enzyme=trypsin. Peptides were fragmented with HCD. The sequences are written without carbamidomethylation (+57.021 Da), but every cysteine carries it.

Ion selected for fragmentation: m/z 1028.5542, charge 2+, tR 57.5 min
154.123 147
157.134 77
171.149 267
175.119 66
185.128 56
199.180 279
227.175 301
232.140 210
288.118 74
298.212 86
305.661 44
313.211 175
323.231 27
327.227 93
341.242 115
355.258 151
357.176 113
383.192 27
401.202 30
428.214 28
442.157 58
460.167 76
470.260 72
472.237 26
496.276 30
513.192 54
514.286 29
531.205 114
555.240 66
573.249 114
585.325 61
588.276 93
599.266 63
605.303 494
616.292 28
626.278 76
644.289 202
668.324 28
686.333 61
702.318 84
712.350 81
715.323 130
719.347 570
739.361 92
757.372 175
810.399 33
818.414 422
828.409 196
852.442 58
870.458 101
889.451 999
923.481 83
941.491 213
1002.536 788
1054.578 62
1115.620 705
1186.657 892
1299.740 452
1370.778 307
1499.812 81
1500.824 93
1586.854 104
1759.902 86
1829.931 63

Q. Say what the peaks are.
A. 175.119: y1 +R | 232.140: y2 +G | 605.303: y5 +PFE | 719.347: y6 +N | 818.414: y7 +V | 889.451: y8 +A | 1002.536: y9 +L | 1115.620: y10 +L | 1186.657: y11 +A | 1299.740: y12 +L | 1370.778: y13 +A | 1499.812: y14 +E | 1586.854: y15 +S | 1829.931: y18 +AGD | 227.175: b2 +LL | 298.212: b3 +A | 470.260: b5 +GD | 686.333: b7 +SE | 757.372: b8 +A | 870.458: b9 +L | 941.491: b10 +A | 1054.578: b11 +L | 588.276: y5-NH3 | 702.318: y6-NH3 | 585.325: y11-NH3++ | 668.324: b7-H2O | 739.361: b8-H2O | 852.442: b9-H2O | 923.481: b10-H2O | 199.180: a2 | 157.134: LA-CO internal | 185.128: LA internal | 288.118: SEA internal | 357.176: LAGD internal | 401.202: SEAL internal | 1500.824: y14 M+1

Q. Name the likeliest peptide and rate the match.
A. LLAGDSEALALLAVNPFEGR
Match confidence: near certain

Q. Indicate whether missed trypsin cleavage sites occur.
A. No.

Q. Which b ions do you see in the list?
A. b2, b3, b5, b7, b8, b9, b10 and b11.

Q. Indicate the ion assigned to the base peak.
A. You are looking at y8 at m/z 889.451, which corresponds to the last 8 residues (AVNPFEGR), charge 1+.

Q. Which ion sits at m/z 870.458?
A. m/z 870.458 is assigned as b9, that is, the first 9 residues (LLAGDSEAL), charge 1+.